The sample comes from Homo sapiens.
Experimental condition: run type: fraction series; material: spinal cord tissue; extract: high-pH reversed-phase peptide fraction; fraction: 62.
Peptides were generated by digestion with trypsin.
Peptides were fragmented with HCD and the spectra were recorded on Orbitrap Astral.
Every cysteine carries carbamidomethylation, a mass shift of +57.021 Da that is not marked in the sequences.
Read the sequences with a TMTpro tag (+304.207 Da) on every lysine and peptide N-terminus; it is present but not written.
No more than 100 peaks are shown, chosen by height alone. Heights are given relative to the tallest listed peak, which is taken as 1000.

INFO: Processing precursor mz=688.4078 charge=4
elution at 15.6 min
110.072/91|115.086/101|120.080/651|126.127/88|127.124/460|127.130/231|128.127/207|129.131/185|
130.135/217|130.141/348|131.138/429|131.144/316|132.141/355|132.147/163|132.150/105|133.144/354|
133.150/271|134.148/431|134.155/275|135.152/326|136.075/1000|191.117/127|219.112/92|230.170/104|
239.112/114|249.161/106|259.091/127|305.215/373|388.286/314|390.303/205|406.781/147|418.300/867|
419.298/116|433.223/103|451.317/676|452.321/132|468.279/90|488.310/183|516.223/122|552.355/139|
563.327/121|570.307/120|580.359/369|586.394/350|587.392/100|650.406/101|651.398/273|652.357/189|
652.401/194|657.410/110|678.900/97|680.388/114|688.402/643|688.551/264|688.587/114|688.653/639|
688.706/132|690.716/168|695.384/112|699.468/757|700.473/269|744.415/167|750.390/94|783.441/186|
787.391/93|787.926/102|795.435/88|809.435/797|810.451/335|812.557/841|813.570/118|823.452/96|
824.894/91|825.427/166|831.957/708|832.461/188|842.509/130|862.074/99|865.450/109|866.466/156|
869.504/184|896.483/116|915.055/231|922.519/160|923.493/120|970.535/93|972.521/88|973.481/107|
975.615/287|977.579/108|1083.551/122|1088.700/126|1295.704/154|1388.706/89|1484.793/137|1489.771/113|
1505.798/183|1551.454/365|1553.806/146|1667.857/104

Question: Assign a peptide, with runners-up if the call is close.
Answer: IPALLYIPPTHTFLAFAEK
Match confidence: confident

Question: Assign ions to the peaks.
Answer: immonium H = 110.072, immonium F = 120.080, tag reporter = 126.127, tag reporter = 127.124, tag reporter = 127.130, tag reporter = 128.127, tag reporter = 129.131, tag reporter = 130.135, tag reporter = 130.141, tag reporter = 131.138, tag reporter = 131.144, tag reporter = 132.141, tag reporter = 132.147, tag reporter = 132.150, tag reporter = 133.144, tag reporter = 133.150, tag reporter = 134.148, tag reporter = 134.155, tag reporter = 135.152, immonium Y = 136.075, internal-AF-CO = 191.117, internal-AF = 219.112, internal-TH = 239.112, intact tag = 305.215, a1 = 390.303, b1 = 418.300, y1 = 451.317, y1 13C = 452.321, y2-NH3 = 563.327, y2 = 580.359, b3 = 586.394, b3 13C = 587.392, y3 = 651.398, y3 13C = 652.401, prec^4 = 688.402, prec^4 13C = 688.653, b4 = 699.468, b4 13C = 700.473, y11^2 = 783.441, b5 = 812.557, y12-NH3^2 = 823.452, y12^2 = 831.957, y12^2 13C = 832.461, y5 = 869.504, b6 = 975.615, b7 = 1088.700

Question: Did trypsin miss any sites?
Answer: Missed sites: 0.

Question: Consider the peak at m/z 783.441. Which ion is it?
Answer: The annotation at m/z 783.441 is y11^2, which stands for the last 11 residues (PTHTFLAFAEK), charge 2+.

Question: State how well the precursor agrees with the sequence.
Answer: m/z (calc) = 688.4090; error = -1.7 ppm.

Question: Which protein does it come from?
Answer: Sialidase-3 (NEU3, Q9UQ49), residues 26 to 44.